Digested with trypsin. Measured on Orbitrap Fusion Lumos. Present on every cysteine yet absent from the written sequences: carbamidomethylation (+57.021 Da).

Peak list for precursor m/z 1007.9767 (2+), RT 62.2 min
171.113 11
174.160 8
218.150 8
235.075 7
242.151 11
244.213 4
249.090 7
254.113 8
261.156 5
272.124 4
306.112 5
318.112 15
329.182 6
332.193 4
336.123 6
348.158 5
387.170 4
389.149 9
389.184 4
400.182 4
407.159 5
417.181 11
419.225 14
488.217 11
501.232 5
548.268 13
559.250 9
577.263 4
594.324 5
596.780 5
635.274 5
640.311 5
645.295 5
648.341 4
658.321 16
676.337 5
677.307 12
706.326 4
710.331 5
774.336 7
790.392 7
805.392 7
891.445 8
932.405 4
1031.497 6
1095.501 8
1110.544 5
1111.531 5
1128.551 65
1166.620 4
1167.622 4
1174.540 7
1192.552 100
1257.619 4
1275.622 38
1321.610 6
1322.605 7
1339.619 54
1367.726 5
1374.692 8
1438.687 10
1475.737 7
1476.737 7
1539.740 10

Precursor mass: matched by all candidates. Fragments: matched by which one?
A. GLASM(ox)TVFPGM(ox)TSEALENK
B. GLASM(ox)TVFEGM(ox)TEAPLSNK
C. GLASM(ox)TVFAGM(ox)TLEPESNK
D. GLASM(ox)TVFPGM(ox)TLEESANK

Option: D; peptide: GLASM(ox)TVFPGM(ox)TLEESANK. Looking at matched b and y ions, we get 14 for A, 11 for B, 11 for C and 18 for D.

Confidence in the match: 99%
Explained peaks:
261.156 → y2
332.193 → y3
419.225 → y4
548.268 → y5
677.307 → y6
790.392 → y7
891.445 → y8
1095.501 → y10
1192.552 → y11
596.780 → y11 2+
1339.619 → y12
1438.687 → y13
1539.740 → y14
171.113 → b2
242.151 → b3
329.182 → b4
577.263 → b6
676.337 → b7
1031.497 → y10-CH4SO
1128.551 → y11-CH4SO
1174.540 → y11-H2O
1275.622 → y12-CH4SO
1321.610 → y12-H2O
1322.605 → y12-NH3
1374.692 → y13-CH4SO
1475.737 → y14-CH4SO
559.250 → b6-H2O
658.321 → b7-H2O
805.392 → b8-H2O
648.341 → a7
235.075 → int SM(ox)
249.090 → int M(ox)T
306.112 → int ASM(ox)
318.112 → int SM(ox)T-H2O
336.123 → int SM(ox)T
348.158 → int M(ox)TV
407.159 → int ASM(ox)T
645.295 → int PGM(ox)TLE
1476.737 → y14-CH4SO iso1